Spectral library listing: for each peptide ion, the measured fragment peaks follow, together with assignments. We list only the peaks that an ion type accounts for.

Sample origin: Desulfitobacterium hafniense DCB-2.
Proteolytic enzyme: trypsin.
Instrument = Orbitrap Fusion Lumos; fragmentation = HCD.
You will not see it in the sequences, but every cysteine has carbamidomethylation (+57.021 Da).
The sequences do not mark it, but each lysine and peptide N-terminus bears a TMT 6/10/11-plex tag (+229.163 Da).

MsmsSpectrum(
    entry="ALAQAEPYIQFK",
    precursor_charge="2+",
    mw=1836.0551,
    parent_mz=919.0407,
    ions=[(136.076, 0.17, "immonium Y"), (230.171, 1.00, "cleaved tag"), (273.213, 0.19, "a1"), (301.209, 0.37, "b1"), (376.277, 0.24, "y1"), (414.294, 0.41, "b2"), (523.349, 0.43, "y2"), (613.390, 0.33, "b4"), (813.473, 0.38, "b6"), (1024.606, 0.36, "y6")]
)
Probability correct: 0.99

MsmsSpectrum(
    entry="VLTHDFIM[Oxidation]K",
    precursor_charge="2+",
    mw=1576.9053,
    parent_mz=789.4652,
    ions=[(110.072, 0.16, "immonium H"), (230.172, 0.97, "cleaved tag"), (301.246, 0.39, "a1"), (329.241, 0.58, "b1"), (376.278, 0.23, "y1"), (442.326, 0.63, "b2"), (459.317, 0.41, "y2-CH4SO"), (543.375, 0.43, "b3"), (572.401, 0.24, "y3-CH4SO"), (719.469, 0.47, "y4-CH4SO"), (757.466, 1.00, "precursor-CH4SO(2+)"), (795.462, 0.54, "b5"), (834.496, 0.27, "y5-CH4SO"), (914.533, 0.28, "a6"), (942.531, 0.41, "b6"), (971.556, 0.36, "y6-CH4SO"), (1027.619, 0.33, "a7"), (1055.617, 0.33, "b7"), (1185.687, 0.17, "y8-CH4SO")]
)
Probability correct: 0.99

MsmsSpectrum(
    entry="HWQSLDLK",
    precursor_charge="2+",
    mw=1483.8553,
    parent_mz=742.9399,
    ions=[(110.072, 0.06, "immonium H"), (230.171, 1.00, "cleaved tag"), (315.147, 0.05, "int WQ"), (339.236, 0.26, "a1"), (367.231, 0.57, "b1"), (376.278, 0.26, "y1"), (489.363, 0.62, "y2"), (525.317, 0.11, "a2"), (553.312, 0.21, "b2"), (604.391, 0.17, "y3"), (653.376, 0.04, "a3"), (681.371, 0.16, "b3"), (717.475, 0.11, "y4"), (740.409, 0.04, "a4"), (750.393, 0.05, "b4-H2O"), (768.403, 0.13, "b4"), (804.508, 0.28, "y5"), (853.494, 0.04, "a5"), (881.487, 0.06, "b5"), (915.541, 0.11, "y6-NH3"), (932.567, 0.17, "y6"), (996.516, 0.42, "b6"), (1109.601, 0.07, "b7"), (1118.647, 0.42, "y7")]
)
Probability correct: 0.99